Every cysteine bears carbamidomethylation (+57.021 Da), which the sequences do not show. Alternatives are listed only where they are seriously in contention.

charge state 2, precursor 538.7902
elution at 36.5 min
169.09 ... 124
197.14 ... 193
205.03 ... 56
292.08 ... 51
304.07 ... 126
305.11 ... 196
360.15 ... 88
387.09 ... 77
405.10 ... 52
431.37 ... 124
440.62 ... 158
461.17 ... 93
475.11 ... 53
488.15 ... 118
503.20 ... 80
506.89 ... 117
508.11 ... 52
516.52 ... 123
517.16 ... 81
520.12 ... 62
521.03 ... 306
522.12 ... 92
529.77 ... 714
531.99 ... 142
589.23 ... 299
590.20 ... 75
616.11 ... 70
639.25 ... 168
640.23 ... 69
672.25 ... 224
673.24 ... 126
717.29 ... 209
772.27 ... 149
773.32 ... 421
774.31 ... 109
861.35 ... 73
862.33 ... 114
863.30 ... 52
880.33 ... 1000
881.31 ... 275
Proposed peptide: (+26)-AVYQGAGVSAK [0.65]
Precursor neutral mass: 1075.566 Da
Fragment matches: {"169.09": "a2", "197.14": "b2", "305.11": "y3", "360.15": "b3", "387.09": "y4-NH3", "440.62": "y9++", "461.17": "y5", "488.15": "b4", "517.16": "a5", "529.77": "prec-H2O++", "589.23": "y7", "590.20": "y7 isotope", "616.11": "b6", "717.29": "y8", "772.27": "b8", "862.33": "y9-H2O", "880.33": "y9", "881.31": "y9 isotope"}

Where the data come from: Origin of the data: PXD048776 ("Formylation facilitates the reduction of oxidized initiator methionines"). Material from Escherichia coli was analysed. Digestion was done with trypsin. Acquired with CID fragmentation. Expect fragment mass errors of up to 0.5 m/z.